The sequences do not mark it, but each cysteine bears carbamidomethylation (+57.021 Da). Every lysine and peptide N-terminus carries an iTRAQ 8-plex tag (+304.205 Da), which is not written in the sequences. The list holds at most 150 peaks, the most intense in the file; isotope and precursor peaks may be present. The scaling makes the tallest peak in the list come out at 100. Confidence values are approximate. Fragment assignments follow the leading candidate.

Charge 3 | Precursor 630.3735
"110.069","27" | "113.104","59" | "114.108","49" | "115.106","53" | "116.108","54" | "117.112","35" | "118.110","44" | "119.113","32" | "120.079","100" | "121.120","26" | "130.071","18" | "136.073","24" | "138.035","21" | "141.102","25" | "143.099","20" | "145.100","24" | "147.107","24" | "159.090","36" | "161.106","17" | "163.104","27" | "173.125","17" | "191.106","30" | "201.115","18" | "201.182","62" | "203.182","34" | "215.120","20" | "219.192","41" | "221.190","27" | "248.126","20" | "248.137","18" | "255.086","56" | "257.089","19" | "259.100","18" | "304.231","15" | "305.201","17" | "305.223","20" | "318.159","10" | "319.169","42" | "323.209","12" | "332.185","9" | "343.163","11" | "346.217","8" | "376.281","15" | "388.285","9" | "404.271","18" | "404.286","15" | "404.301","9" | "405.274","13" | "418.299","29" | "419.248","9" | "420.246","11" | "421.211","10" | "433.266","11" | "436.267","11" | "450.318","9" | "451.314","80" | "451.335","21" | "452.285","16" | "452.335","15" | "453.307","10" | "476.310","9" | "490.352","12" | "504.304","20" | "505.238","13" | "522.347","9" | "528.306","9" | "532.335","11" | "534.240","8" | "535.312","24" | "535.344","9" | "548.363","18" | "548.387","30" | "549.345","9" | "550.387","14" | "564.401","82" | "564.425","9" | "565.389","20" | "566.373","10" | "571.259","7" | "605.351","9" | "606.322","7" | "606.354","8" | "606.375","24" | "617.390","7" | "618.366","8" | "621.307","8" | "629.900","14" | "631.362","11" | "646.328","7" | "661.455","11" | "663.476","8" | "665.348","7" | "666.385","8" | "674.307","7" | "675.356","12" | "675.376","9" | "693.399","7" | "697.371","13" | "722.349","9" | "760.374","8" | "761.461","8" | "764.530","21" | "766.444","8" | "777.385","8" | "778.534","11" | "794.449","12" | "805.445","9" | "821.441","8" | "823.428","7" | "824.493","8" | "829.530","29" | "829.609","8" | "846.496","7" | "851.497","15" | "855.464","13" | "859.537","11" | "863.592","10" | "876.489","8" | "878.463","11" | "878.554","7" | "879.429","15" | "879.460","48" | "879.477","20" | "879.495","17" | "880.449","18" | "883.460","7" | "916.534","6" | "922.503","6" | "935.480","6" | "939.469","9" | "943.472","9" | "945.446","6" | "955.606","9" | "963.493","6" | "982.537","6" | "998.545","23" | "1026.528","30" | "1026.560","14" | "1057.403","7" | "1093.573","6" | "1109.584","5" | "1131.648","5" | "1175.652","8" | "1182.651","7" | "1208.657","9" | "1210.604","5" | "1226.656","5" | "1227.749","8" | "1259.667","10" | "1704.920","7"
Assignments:
mz,ion
451.314,y1 +K
564.401,y2 +L
663.476,y3 +V
764.530,y4 +T
863.592,y5 +V
404.286,b1 +V
535.312,b2 +M
693.399,b4 +AS
879.460,b6 +EG
1026.528,b7 +F
1226.656,b9 +VT
675.376,b4-H2O
1208.657,b9-H2O
376.281,a1
113.104,tag reporter
114.108,tag reporter
115.106,tag reporter
116.108,tag reporter
117.112,tag reporter
118.110,tag reporter
119.113,tag reporter
121.120,tag reporter
Ranked matches:
- VMASEGFVTVLK - 99%
Modified residues: only the fixed ones
Chemical formula: C72[13C]14H145N19[15N]2O23S
Error: +1.8 ppm
Bond coverage: 9 of 11
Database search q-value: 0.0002
Precursor neutral mass: 1888.099 Da

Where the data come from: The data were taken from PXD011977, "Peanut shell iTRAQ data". organism=Arachis hypogaea. Conditions of this sample: run type: fraction series; material: shell; extract: high-pH reversed-phase peptide fraction; itraq channels: mixed treatment conditions. Protease for the digest: trypsin. Mass spectrometer: TripleTOF 5600.